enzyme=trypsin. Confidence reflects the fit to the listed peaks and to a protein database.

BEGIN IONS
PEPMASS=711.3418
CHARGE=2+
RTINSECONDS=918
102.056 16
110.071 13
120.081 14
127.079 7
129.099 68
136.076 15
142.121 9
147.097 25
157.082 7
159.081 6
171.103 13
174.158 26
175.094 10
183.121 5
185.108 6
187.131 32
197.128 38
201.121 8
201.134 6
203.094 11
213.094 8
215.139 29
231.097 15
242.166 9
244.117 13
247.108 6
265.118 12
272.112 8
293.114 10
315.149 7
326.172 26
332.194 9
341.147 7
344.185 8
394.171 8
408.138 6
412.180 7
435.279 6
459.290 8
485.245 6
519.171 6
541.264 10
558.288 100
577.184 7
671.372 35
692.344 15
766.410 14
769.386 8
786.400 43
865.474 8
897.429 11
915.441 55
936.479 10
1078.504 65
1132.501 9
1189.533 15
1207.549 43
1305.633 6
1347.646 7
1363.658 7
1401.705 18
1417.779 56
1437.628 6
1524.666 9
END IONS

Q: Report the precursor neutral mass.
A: 1420.669 Da = 2 × (m/z − 1.00728).

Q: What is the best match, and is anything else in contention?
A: ITEYEDLPENAK (prob. 99%)

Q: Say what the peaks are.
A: 102.056 [imm E], 136.076 [imm Y], 197.128 [b2-H2O], 201.121 [y2-NH3], 215.139 [b2], 231.097 [internal TE], 265.118 [internal EY-CO], 293.114 [internal EY], 326.172 [b3-H2O], 332.194 [y3], 341.147 [internal PEN], 344.185 [b3], 408.138 [internal YED], 412.180 [internal PENA], 541.264 [y5-NH3], 558.288 [y5], 671.372 [y6], 786.400 [y7], 897.429 [y8-H2O], 915.441 [y8], 1078.504 [y9], 1189.533 [y10-H2O], 1207.549 [y10]

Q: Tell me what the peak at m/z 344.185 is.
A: The peak at m/z 344.185 is the ion b3, which here means the first 3 residues (ITE), charge 1+.

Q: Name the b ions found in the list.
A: b2 and b3.